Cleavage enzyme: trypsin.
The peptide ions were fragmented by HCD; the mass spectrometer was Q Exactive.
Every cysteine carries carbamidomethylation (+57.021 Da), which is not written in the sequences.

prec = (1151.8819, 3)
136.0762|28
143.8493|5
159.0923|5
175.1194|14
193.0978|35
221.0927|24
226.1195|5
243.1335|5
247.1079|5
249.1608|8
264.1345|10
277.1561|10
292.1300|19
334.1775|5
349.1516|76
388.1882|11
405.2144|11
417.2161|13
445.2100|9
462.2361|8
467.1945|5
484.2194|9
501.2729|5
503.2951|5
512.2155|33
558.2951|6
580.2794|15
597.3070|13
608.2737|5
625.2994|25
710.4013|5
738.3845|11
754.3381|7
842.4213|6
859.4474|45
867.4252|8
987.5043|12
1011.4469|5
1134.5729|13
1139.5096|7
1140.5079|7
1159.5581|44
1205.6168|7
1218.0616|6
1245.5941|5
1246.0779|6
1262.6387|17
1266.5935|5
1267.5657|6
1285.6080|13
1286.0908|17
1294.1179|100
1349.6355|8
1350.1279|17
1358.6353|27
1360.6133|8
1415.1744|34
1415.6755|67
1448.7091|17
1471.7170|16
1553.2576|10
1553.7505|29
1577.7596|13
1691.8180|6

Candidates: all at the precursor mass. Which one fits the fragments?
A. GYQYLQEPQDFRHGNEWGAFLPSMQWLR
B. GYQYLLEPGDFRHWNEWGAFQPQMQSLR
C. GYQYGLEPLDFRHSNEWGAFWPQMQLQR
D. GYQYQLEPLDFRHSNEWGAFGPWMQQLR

Option B, GYQYLLEPGDFRHWNEWGAFQPQMQSLR. For the b and y ions, the match counts are 8 for A, 22 for B, 7 for C and 6 for D.

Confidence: 0.99
Ion assignments: imm(Y) at 136.0762, imm(W) at 159.0923, y1 at 175.1194, a2 at 193.0978, b2 at 221.0927, int QP at 226.1195, int LE at 243.1335, int YL-CO at 249.1608, int YQ-CO at 264.1345, int YL at 277.1561, int YQ at 292.1300, b3 at 349.1516, int QYL at 405.2144, a4 at 484.2194, y4 at 503.2951, b4 at 512.2155, a5 at 597.3070, b5-NH3 at 608.2737, b5 at 625.2994, b6 at 738.3845, y7-NH3 at 842.4213, y7 at 859.4474, b7 at 867.4252, y8 at 987.5043, y9 at 1134.5729, y18++ at 1159.5581, y10 at 1205.6168, y20++ at 1245.5941, y11 at 1262.6387, y21-NH3++ at 1285.6080, y21++ at 1294.1179, y22-H2O++ at 1349.6355, y22-NH3++ at 1350.1279, y22++ at 1358.6353, y23++ at 1415.1744, y23++ 13C at 1415.6755, y12 at 1448.7091, y24++ at 1471.7170, y25++ at 1553.2576, y25++ 13C at 1553.7505, y13 at 1577.7596